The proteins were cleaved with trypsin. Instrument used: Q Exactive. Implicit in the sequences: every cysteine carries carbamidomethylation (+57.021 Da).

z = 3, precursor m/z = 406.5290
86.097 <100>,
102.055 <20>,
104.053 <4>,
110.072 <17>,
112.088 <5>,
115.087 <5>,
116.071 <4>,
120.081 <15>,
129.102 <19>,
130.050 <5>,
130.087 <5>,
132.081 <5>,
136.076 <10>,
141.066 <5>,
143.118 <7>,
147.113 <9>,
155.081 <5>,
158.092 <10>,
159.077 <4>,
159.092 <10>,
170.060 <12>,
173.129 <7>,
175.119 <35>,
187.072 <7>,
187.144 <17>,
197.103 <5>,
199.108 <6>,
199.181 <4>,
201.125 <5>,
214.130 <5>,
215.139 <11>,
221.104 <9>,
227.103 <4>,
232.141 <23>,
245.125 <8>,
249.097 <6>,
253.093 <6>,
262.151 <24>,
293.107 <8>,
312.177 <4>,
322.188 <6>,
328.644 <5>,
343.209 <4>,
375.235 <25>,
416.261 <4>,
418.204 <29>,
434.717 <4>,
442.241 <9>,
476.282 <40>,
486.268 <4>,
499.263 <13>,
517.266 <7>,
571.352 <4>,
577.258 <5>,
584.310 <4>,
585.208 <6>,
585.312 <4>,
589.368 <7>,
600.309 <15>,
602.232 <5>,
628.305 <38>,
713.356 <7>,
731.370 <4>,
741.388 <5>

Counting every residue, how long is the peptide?
10 residues long.

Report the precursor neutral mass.
Subtract 1.00728 from the m/z and multiply the result by 3: 1216.565 Da.

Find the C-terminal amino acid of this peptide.
The residue is arginine (R).

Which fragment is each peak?
175.119: y1 +R, 232.141: y2 +G, 418.204: y4 +GE, 731.370: y7 +DVV, 434.717: y8^2+ +H, 602.232: b4, 158.092: y1-NH3, 499.263: y5-H2O, 713.356: y7-H2O, 102.055: imm. E, 110.072: imm. H, 112.088: imm. R-NH3, 136.076: imm. Y, 159.092: imm. W

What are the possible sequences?
WYHDVVGEGR
Chance of being right: 0.99
Looks chimeric with: GRVEGELTLSR, charge 3, m/z 406.23; its peaks: 214.130: b2, 262.151: y2, 375.235: y3, 442.241: b4, 476.282: y4, 589.368: y5, 628.305: b6, 741.388: b7